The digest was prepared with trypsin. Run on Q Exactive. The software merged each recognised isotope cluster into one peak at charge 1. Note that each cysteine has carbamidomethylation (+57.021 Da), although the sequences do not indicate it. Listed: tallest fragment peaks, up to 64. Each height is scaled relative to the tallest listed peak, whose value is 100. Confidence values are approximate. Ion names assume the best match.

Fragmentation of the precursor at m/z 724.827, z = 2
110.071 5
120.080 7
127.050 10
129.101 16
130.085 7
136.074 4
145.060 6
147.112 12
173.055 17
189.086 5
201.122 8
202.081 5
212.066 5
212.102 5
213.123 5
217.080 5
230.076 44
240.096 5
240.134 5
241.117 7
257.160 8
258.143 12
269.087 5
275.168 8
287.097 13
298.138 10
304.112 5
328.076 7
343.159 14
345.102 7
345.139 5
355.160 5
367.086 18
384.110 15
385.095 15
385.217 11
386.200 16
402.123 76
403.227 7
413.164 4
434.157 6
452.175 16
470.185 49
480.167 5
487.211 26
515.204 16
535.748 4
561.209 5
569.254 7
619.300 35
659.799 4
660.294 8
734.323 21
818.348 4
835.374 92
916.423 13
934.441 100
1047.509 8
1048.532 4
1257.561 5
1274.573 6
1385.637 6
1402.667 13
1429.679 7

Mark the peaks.
147.11 y_1 +K
275.17 y_2 +Q
403.23 y_3 +Q
619.30 y_5 +SE
734.32 y_6 +D
835.37 y_7 +T
934.44 y_8 +V
173.06 b_2 +GD
287.10 b_3 +N
402.12 b_4 +D
515.20 b_5 +I
129.10 y_1-H2O
130.09 y_1-NH3
257.16 y_2-H2O
258.14 y_2-NH3
385.22 y_3-H2O
386.20 y_3-NH3
818.35 y_7-NH3
916.42 y_8-H2O
269.09 b_3-H2O
384.11 b_4-H2O
385.10 b_4-NH3
145.06 a_2
487.21 a_5
189.09 TD-CO internal
201.12 VT internal
202.08 DN-CO internal
217.08 TD internal
230.08 DN internal
304.11 TDS internal
343.16 NDI internal
345.10 DND internal
345.14 SEQ internal

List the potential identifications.
GDNDIVTDSEQQK
Estimated confidence: 99%
Other possibilities: nothing close